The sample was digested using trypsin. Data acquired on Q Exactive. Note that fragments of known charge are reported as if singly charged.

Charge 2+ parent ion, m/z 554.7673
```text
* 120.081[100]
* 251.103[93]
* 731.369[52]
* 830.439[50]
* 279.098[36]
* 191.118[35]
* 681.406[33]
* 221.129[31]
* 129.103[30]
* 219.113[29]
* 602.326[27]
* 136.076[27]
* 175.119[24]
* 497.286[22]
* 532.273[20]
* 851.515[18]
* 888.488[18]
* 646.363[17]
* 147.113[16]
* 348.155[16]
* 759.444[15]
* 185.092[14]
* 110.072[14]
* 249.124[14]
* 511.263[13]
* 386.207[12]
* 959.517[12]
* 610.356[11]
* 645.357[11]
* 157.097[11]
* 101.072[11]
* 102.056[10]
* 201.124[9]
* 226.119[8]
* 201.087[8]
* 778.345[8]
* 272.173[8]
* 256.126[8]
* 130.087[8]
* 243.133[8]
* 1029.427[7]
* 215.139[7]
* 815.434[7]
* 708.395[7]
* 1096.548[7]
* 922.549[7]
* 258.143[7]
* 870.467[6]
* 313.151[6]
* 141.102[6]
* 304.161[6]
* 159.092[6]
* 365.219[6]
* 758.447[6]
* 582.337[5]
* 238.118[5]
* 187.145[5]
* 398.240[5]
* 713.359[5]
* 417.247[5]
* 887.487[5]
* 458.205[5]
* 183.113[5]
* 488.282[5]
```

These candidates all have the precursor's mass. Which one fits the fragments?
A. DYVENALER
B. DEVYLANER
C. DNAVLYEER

(A)
Tally of matched b and y ions: 8 for A, 3 for B and 2 for C.

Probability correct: 99%
Peak assignments: a2 251.10, y6 731.37, y7 830.44, b2 279.10, y5 602.33, Imm-Y 136.08, y1 175.12, Imm-E 102.06, y2 304.16, y6-18 713.36, y3 417.25, y4 488.28